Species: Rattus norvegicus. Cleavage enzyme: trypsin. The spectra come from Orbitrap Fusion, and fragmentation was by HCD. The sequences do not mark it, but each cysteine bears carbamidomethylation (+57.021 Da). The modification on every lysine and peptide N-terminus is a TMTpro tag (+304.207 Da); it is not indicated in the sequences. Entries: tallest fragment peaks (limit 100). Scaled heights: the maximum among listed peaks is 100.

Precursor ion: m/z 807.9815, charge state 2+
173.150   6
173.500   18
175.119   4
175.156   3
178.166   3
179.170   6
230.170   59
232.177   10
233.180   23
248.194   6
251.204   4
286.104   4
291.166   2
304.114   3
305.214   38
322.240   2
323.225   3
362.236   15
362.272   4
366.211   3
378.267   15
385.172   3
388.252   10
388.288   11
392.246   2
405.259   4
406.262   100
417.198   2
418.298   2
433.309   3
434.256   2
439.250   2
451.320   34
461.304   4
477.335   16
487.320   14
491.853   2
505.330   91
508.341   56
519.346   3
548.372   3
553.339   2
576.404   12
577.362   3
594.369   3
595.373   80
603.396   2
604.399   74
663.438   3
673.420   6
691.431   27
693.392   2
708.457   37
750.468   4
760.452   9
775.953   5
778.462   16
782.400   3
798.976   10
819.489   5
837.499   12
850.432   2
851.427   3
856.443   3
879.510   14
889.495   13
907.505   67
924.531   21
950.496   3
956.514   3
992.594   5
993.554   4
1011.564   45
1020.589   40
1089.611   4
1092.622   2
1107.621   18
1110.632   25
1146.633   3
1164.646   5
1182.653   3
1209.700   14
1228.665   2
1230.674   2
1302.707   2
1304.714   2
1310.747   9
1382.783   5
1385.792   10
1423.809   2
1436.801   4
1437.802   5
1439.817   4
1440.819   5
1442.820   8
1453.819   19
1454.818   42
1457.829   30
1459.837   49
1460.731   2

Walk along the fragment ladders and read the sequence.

Taking the precursor at m/z 807.9815 with its charge of 2+, we get a neutral mass of 1613.948 Da.

y series, read from the C-terminus, starting from water plus a proton (19.018):
y1 451.320: +432.302 = K(+304.21)
y2 508.341: +57.021 = G
y3 595.373: +87.032 = S
y4 708.457: +113.084 = L/I
y5 837.499: +129.042 = E
y6 924.531: +87.032 = S
y7 1011.564: +87.033 = S
y8 1110.632: +99.068 = V
y9 1209.700: +99.068 = V
The last y ion falls 405.26 short of MH+, which corresponds to T with the terminal +304.21

Reading from the N-terminal end, the b series starts at a proton (1.007):
b1 406.262: +405.255 = T with the terminal +304.21
b2 505.330: +99.068 = V
b3 604.399: +99.069 = V
b4 691.431: +87.032 = S
b5 778.462: +87.031 = S
b6 907.505: +129.043 = E
b7 1020.589: +113.084 = L/I
b8 1107.621: +87.032 = S
b9 1164.646: +57.025 = G
From the last b ion to the whole peptide (MH+ - H2O): 432.30 = K(+304.21)

The peptide assignment is TVVSSEISGK, for which the calculated mass is 1613.949 Da. Telling L from I takes more than these masses.

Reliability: 0.99
Assignments: 451.320 = y1 | 508.341 = y2 | 595.373 = y3 | 708.457 = y4 | 837.499 = y5 | 924.531 = y6 | 1011.564 = y7 | 1110.632 = y8 | 1209.700 = y9 | 406.262 = b1 | 505.330 = b2 | 604.399 = b3 | 691.431 = b4 | 778.462 = b5 | 907.505 = b6 | 1020.589 = b7 | 1107.621 = b8 | 1164.646 = b9 | 433.309 = y1-H2O | 577.362 = y3-H2O | 819.489 = y5-H2O | 993.554 = y7-H2O | 1092.622 = y8-H2O | 487.320 = b2-H2O | 673.420 = b4-H2O | 760.452 = b5-H2O | 889.495 = b6-H2O | 1089.611 = b8-H2O | 1146.633 = b9-H2O | 378.267 = a1 | 477.335 = a2 | 576.404 = a3 | 663.438 = a4 | 750.468 = a5 | 879.510 = a6 | 992.594 = a7 | 798.976 = parent-H2O²⁺ | 286.104 = internal SSE-H2O | 304.114 = internal SSE | 417.198 = internal SSEI | 305.214 = whole tag